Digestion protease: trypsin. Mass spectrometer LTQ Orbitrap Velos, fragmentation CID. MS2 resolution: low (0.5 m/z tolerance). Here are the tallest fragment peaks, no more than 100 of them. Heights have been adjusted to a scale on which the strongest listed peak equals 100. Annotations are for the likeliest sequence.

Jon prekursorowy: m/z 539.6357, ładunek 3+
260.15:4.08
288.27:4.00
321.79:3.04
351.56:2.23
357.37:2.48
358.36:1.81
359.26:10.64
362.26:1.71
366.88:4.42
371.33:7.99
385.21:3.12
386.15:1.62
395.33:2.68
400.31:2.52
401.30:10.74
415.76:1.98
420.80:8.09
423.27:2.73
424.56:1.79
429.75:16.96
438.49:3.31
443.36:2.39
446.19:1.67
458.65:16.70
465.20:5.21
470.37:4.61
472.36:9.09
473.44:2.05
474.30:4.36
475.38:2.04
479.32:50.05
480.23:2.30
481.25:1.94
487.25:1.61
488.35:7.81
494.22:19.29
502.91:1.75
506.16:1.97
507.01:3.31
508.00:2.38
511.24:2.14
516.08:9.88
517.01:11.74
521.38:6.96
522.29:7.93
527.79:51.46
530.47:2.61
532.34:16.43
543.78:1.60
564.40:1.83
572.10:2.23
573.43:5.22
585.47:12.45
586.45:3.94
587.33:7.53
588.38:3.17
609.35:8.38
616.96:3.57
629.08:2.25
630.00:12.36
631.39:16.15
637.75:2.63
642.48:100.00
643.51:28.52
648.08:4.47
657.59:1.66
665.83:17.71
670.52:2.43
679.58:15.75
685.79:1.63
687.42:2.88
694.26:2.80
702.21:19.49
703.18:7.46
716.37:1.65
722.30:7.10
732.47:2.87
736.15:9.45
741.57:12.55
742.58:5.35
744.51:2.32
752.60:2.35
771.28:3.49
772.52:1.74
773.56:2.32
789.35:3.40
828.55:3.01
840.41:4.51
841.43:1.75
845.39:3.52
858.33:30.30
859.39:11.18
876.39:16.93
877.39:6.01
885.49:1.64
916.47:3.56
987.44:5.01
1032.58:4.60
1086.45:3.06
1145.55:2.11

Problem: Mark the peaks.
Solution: 642.48 [y6], 479.32 [b10-H2O++], 858.33 [b9-H2O], 643.51 [y6 iso1], 702.21 [b7], 429.75 [b9-H2O++], 876.39 [b9], 458.65 [y9++], 679.58 [b14++], 741.57 [y7], 585.47 [y5], 630.00 [b13++], 517.01 [b11++], 859.39 [b9-H2O iso1], 359.26 [y3], 516.08 [y10++], 736.15 [b15++], 472.36 [y4], 587.33 [b6], 703.18 [b7 iso1], 877.39 [b9 iso1], 742.58 [y7 iso1], 1032.58 [b11], 260.15 [y2], 586.45 [y5 iso1], 616.96 [y12++], 789.35 [b8], 588.38 [b6 iso1], 385.21 [b4], 828.55 [y8], 752.60 [y15++], 1145.55 [b12], 473.44 [y4 iso1]

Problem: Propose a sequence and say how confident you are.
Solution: IGDVMADSSVGILVLK
Estimated probability: 99%

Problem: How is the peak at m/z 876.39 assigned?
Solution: At m/z 876.39 the ion is b9, which denotes the first 9 residues (IGDVMADSS), charge 1+.

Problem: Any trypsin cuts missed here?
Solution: No.

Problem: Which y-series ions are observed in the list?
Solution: y2, y3, y4, y5, y6, y7, y8, y9, y10, y12 and y15.